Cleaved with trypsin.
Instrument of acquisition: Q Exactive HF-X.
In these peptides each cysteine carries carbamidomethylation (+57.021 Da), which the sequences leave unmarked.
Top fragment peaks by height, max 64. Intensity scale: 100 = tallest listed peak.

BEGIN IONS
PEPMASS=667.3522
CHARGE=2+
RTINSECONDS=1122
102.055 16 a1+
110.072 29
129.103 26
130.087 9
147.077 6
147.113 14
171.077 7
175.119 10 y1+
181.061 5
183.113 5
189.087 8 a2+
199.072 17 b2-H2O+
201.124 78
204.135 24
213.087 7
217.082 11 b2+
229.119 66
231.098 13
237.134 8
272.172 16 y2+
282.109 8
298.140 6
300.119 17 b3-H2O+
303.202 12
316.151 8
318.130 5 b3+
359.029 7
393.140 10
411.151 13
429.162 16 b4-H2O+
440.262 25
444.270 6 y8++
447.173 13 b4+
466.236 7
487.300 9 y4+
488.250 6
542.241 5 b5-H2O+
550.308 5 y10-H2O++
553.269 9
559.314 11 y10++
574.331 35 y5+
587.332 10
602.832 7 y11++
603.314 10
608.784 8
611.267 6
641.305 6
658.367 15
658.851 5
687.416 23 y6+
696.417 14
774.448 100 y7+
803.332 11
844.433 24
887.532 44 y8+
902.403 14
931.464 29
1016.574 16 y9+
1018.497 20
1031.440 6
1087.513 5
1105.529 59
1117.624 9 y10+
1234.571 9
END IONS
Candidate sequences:
1. ESTEISLSSKPR [0.99]
Mods: none
Mass error: +1.0 ppm
Cleavages seen: 10 of 11